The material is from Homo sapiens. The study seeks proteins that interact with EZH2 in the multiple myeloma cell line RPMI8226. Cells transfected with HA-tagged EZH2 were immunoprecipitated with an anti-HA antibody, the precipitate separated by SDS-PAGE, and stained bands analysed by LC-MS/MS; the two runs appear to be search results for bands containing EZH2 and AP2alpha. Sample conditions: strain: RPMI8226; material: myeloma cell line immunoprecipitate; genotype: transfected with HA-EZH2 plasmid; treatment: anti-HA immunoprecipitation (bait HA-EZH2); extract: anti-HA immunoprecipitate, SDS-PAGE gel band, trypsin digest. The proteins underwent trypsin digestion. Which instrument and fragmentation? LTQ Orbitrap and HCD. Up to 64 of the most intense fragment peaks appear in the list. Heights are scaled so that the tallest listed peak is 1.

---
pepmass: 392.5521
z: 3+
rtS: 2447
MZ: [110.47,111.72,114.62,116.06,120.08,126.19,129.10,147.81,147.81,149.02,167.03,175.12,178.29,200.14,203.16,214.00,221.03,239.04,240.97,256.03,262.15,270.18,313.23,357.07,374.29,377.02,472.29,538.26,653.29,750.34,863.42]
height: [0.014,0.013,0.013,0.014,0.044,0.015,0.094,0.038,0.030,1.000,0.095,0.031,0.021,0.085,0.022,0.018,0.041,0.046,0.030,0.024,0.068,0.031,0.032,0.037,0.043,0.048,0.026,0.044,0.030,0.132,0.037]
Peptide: LAKLPDFESR (almost certain)
Modified residues: none; Molecular formula: C53H86N14O16; Calculated mass: 1174.6346 Da; Precursor error: -0.1 ppm; Share of listed intensity explained: 19%; Cleavages seen: 6 of 9; Protein match: Desmoglein-2 (DSG2, Q14126); Precursor neutral mass: 1174.634 Da; Residues the ladder does not order: L1-K3, F7-E8
Interpreted peaks:
120.08,imm F
175.12,y1+
262.15,y2+
313.23,b3+
538.26,y4+
653.29,y5+
750.34,y6+
863.42,y7+